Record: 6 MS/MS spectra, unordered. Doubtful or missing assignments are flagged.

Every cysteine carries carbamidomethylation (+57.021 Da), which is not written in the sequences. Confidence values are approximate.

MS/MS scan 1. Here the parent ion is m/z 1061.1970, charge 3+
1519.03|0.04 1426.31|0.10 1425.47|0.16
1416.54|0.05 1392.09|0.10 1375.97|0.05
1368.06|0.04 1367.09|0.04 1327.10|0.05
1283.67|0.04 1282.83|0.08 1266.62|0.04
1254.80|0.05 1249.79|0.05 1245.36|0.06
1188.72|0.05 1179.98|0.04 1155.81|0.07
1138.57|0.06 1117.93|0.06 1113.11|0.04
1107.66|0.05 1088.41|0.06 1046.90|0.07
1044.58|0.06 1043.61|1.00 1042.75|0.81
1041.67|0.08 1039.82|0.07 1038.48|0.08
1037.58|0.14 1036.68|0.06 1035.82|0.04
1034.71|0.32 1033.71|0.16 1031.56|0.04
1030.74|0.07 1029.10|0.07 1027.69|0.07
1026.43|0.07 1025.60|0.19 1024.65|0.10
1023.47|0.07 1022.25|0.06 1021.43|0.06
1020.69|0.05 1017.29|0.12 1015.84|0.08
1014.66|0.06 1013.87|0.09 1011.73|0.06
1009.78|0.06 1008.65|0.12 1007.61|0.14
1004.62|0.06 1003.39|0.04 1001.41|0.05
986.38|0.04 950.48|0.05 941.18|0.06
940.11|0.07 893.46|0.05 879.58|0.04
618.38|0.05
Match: TGTGLLHGIPVALGVMDFTYMGGSMGSVVGEK
Confidence in the match: strong, 90%
Could also be: none found
Elemental formula: C140H225N35O43S3 | Calculated mass: 3180.5658 Da | Share of listed intensity explained: 11% | Cleavages seen: 7 of 31 | From protein: CoA carboxyltransferase N-terminal domain-containing protein (CHLRE_12g484000v5, A0A2K3D1L8) | Observed mass: 3180.569 Da
Assigned peaks: 618.38 (y6), 893.46 (y9), 950.48 (y10), 1007.61 (y11), 1138.57 (y12), 1188.72 (b24^2+), 1282.83 (b26^2+), 1425.47 (b29^2+), 1013.87 (b20-18^2+)

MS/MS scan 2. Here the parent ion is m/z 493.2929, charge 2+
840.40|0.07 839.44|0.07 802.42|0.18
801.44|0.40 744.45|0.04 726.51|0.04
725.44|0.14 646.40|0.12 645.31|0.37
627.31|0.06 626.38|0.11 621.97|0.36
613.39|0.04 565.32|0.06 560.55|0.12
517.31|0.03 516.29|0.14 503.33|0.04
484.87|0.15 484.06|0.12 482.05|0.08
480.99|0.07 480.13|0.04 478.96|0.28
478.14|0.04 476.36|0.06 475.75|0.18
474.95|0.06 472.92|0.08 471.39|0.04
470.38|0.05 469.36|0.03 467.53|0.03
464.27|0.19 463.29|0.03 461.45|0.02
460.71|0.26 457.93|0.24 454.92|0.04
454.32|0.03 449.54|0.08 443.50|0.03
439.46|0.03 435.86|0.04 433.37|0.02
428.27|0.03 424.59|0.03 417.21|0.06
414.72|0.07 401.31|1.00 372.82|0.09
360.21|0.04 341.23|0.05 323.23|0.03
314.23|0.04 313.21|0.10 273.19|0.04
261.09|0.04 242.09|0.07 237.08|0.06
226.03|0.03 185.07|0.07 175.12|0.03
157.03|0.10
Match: unassigned
Observed mass: 984.571 Da

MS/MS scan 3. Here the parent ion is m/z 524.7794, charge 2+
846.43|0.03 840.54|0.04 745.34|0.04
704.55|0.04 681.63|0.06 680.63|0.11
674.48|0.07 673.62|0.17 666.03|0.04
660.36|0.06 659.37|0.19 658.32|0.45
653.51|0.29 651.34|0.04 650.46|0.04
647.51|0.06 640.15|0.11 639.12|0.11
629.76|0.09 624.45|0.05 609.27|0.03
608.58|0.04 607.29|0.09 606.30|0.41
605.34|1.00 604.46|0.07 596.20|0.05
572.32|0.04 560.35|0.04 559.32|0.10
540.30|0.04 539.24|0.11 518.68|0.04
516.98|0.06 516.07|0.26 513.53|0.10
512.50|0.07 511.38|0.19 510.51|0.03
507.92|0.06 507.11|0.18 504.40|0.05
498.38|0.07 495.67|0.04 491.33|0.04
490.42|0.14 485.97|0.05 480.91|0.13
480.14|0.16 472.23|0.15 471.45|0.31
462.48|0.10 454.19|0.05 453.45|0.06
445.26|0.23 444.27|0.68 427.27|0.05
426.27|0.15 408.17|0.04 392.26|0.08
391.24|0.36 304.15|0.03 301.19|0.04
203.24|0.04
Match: ATTAVDVSTLA
Confidence in the match: very strong, 99%
Could also be: none found
Elemental formula: C44H77N11O18 | Calculated mass: 1047.5448 Da | Share of listed intensity explained: 54% | Cleavages seen: 6 of 10 | From protein: Translation initiation factor IF-2, chloroplastic (CHLRE_07g341850v5, A0A2K3DKN2) | Observed mass: 1047.544 Da
Assigned peaks: 203.24 (y2), 304.15 (y3), 391.24 (y4), 490.42 (y5), 605.34 (y6), 704.55 (y7), 444.27 (b5), 559.32 (b6), 658.32 (b7), 745.34 (b8), 846.43 (b9), 426.27 (b5-18), 516.07 (p-18^2+), 392.26 (y4 iso1), 427.27 (b5-18 iso1), 445.26 (b5 iso1), 491.33 (y5 iso1), 560.35 (b6 iso1), 606.30 (y6 iso1), 659.37 (b7 iso1)

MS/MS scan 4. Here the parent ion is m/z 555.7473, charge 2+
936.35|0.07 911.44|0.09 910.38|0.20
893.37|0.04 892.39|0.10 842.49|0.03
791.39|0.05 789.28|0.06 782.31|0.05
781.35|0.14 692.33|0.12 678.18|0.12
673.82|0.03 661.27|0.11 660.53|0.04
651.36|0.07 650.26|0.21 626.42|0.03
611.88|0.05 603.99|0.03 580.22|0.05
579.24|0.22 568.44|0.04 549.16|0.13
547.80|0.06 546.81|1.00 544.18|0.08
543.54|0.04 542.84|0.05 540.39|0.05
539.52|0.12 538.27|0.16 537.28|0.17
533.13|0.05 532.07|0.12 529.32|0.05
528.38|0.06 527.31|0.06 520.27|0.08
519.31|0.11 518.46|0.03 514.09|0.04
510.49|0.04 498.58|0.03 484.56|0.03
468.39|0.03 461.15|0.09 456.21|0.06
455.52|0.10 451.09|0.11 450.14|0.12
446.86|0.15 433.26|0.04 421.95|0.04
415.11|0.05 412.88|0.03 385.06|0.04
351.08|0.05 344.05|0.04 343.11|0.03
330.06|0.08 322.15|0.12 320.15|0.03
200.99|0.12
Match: AEEMAEQFR
Confidence in the match: very strong, 99%
Could also be: none found
Elemental formula: C46H71N13O17S | Calculated mass: 1109.4812 Da | Share of listed intensity explained: 56% | Cleavages seen: 7 of 8 | From protein: Ribosomal protein S1 homologue (S1, Q70DX8) | Observed mass: 1109.480 Da
Assigned peaks: 322.15 (y2), 450.14 (y3), 579.24 (y4), 650.26 (y5), 781.35 (y6), 910.38 (y7), 200.99 (b2), 330.06 (b3), 461.15 (b4), 532.07 (b5), 661.27 (b6), 789.28 (b7), 936.35 (b8), 892.39 (y7-18), 446.86 (y7-18^2+), 514.09 (b5-18), 546.81 (p-18^2+), 533.13 (b5 iso1), 580.22 (y4 iso1), 651.36 (y5 iso1), 782.31 (y6 iso1), 911.44 (y7 iso1)

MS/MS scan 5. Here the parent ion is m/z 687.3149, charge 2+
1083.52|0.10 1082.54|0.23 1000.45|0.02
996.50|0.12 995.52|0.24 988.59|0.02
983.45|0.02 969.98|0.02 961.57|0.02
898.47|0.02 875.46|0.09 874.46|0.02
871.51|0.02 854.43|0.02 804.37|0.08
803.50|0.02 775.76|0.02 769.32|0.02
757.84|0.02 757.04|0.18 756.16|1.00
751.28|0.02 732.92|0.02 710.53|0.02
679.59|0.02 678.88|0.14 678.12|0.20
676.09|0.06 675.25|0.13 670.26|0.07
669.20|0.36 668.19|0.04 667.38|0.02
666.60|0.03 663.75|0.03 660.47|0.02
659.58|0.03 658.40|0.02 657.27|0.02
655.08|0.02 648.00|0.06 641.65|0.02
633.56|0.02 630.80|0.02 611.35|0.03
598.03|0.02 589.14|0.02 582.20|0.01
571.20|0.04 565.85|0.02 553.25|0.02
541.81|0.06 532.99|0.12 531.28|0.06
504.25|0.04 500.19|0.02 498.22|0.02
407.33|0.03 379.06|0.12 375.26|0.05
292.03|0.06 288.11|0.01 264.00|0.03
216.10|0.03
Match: CMSPSEAGFFLK
Confidence in the match: strong, 90%
Could also be: none found
Elemental formula: C61H92N14O18S2 | Calculated mass: 1372.6155 Da | Share of listed intensity explained: 30% | Cleavages seen: 4 of 11 | From protein: Large ribosomal subunit protein uL3m (CHLRE_01g022250v5, A0A2K3E681) | Observed mass: 1372.615 Da
Assigned peaks: 407.33 (y3), 611.35 (y5), 995.52 (y9), 1082.54 (y10), 541.81 (y10^2+), 292.03 (b2), 379.06 (b3), 532.99 (y10-18^2+), 264.00 (a2), 678.12 (p-18^2+), 996.50 (y9 iso1), 1083.52 (y10 iso1)

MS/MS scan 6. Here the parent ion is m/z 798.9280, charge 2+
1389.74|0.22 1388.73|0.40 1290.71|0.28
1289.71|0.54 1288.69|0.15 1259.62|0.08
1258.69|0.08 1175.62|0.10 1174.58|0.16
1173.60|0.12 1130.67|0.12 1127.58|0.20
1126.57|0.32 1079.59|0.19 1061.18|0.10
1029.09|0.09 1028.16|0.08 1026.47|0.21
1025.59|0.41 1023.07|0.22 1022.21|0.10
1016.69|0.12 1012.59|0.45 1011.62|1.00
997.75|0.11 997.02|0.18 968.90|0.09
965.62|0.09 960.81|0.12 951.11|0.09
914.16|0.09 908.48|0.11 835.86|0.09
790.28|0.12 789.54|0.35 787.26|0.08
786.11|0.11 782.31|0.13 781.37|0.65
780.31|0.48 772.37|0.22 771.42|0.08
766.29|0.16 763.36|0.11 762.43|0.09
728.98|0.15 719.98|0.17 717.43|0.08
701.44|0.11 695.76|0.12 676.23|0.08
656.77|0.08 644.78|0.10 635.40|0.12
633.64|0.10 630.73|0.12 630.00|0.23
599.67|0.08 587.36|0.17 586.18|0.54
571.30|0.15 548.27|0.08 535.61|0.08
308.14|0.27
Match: AHVYDPAAAAALVATR
Confidence in the match: very strong, 99%
Could also be: none found
Elemental formula: C71H113N21O21 | Calculated mass: 1595.8420 Da | Share of listed intensity explained: 43% | Cleavages seen: 7 of 15 | From protein: Mitochondrial ribosomal protein S17 (CHLRE_07g337800v5, A0A2K3DKB4) | Observed mass: 1595.841 Da
Assigned peaks: 701.44 (y7), 772.37 (y8), 1011.62 (y11), 1126.57 (y12), 1289.71 (y13), 1388.73 (y14), 763.36 (y15^2+), 308.14 (b3), 586.18 (b5), 789.54 (p-18^2+), 587.36 (b5 iso1), 1012.59 (y11 iso1), 1127.58 (y12 iso1), 1290.71 (y13 iso1), 1389.74 (y14 iso1)

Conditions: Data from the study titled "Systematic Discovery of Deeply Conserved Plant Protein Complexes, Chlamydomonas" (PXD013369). Source organism: Chlamydomonas reinhardtii. Co-fractionation mass spectrometry (CF-MS) of Chlamydomonas reinhardtii native protein extracts, used to find conserved plant protein complexes. Whole-organism extract of strain UTEX 90 was separated by size exclusion and by ion exchange chromatography. An attempted nuclear extract of the cell-wall-less strain UTEX 2337 was separated by size exclusion. Each fraction was analysed by LC-MS/MS. Cleaved with trypsin. Fragments were measured at unit resolution, so match them within 0.5 m/z.